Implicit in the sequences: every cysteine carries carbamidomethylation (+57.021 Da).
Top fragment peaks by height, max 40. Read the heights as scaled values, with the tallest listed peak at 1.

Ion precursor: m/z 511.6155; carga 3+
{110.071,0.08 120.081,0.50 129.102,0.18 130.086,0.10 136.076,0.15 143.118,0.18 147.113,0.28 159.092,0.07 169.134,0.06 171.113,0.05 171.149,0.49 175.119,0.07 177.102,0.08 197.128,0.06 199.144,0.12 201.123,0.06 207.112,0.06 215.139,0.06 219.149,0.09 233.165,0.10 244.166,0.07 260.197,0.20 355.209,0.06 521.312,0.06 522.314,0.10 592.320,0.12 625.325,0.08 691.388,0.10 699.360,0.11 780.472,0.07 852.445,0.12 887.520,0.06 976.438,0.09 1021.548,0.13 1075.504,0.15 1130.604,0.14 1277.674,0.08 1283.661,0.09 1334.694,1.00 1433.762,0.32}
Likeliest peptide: VVGFDQDKDVAVLK, probability 0.99
Chemical formula: C69H113N17O22; Calculated monoisotopic mass: 1531.8246 Da; Matched intensity: 62%; Bonds covered: 7 of 13; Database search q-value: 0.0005; Protein: Protease Do-like 1, chloroplastic (LOC107822689, A0A1S4CUR0); Protein positions: 187-200; Neutral mass: 1531.825 Da
Labelled peaks: 120.081: F immonium; 129.102: y1-H2O; 130.086: y1-NH3; 143.118: int(VA-CO); 147.113: y1; 171.113: int(VA); 171.149: a2; 199.144: b2; 260.197: y2; 887.520: y8; 1130.604: y10; 1277.674: y11; 1334.694: y12; 1433.762: y13

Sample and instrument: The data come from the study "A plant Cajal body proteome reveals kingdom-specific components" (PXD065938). Organism(s): Nicotiana benthamiana. Conditions of this sample: material: leaf nuclear fractions and isolated Cajal bodies; extract: fluorescence-activated sorted nuclei and particles, crosslink reversed; method: label-free, Orbitrap Exploris 480, top20 HCD; pooled peak list. Proteolytic enzyme: trypsin. Fragment peaks have been charge-reduced to 1+ wherever their charge could be determined.